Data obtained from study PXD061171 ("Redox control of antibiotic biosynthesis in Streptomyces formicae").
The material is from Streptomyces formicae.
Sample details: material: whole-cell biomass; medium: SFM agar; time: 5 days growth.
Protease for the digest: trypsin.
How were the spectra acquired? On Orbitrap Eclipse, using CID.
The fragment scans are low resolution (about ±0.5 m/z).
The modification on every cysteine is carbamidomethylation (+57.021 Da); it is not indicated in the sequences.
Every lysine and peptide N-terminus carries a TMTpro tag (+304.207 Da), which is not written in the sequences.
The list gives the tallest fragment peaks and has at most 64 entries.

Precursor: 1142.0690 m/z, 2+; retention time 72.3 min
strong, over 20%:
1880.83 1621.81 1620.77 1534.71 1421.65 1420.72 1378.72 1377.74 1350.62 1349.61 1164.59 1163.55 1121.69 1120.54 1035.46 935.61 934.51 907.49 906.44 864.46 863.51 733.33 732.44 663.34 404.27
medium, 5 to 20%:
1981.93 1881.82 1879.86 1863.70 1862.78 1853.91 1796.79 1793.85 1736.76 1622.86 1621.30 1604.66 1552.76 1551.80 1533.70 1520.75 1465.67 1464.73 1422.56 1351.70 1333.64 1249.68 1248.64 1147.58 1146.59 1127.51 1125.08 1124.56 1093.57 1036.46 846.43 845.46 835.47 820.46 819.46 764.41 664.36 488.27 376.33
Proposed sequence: VSGDTVAWQESSPFGQQR
Probability: 99%
Chemical formula: C93[13C]7H152N26[15N]2O33
Error: -0.8 ppm
Explained intensity: 55%
Protein's organism: Streptomyces formicae
Stretches of unproven order: S2-D4, P13-F14, G15-R18
Assignments:
- a1, 376.33
- b1, 404.27
- y4, 488.27
- b4, 663.34
- b4 M+1, 664.36
- y6, 732.44
- y6 M+1, 733.33
- b5, 764.41
- y7, 819.46
- y7 M+1, 820.46
- a6, 835.47
- b6-H2O, 845.46
- b6, 863.51
- b6 M+1, 864.46
- y8, 906.44
- b7, 934.51
- b7 M+1, 935.61
- y9, 1035.46
- y9 M+1, 1036.46
- b8, 1120.54
- b8 M+1, 1121.69
- y10-NH3, 1146.59
- y10, 1163.55
- b9, 1248.64
- y11, 1349.61
- b10, 1377.74
- y12, 1420.72
- b11, 1464.73
- b12-H2O, 1533.70
- b12-NH3, 1534.71
- b12, 1551.80
- y14, 1620.77
- y17-NH3, 1862.78
- y17-NH3 M+1, 1863.70
- y17, 1879.86